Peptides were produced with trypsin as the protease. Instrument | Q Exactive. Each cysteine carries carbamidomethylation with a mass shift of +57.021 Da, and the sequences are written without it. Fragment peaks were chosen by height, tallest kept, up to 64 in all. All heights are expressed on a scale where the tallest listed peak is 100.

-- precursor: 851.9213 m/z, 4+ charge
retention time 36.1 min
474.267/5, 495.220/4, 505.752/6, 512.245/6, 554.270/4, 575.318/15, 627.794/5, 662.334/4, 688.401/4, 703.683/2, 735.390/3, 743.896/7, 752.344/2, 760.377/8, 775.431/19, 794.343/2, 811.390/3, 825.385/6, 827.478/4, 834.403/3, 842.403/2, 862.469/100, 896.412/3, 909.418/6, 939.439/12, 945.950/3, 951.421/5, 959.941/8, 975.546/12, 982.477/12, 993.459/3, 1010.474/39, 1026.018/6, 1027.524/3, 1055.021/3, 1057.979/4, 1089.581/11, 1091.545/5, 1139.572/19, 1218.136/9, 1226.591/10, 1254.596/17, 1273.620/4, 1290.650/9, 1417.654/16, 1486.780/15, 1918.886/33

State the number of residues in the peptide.
It has 32 residues.

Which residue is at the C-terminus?
R, that is, arginine.

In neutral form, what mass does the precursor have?
3403.656 Da, the result of (m/z minus 1.00728) times 4.

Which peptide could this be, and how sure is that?
YRPSSAYNAPFYTTNGGAPVSNNISSLTIGER, very high

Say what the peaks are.
862.469 -> y8, 1010.474 -> b9, 1918.886 -> b18, 775.431 -> y7, 1254.596 -> b11, 1417.654 -> b12, 575.318 -> y5, 1486.780 -> y14, 975.546 -> y9, 939.439 -> b8, 982.477 -> a9, 1089.581 -> y10, 1226.591 -> a11, 1290.650 -> y12, 959.941 -> b18 2+, 743.896 -> y14 2+, 512.245 -> int PVSNN, 825.385 -> b7, 951.421 -> b18-NH3 2+, 627.794 -> b11 2+, 474.267 -> y4, 1273.620 -> y12-NH3, 554.270 -> b10 2+, 688.401 -> y6, 662.334 -> b6, 735.390 -> y14-NH3 2+, 993.459 -> b9-NH3

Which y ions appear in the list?
y4, y5, y6, y7, y8, y9, y10, y12 and y14.

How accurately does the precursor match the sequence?
Computed m/z 851.9181, giving +3.8 ppm error.

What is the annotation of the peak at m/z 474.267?
That peak, m/z 474.267, is y4: the last 4 residues (IGER), charge 1+.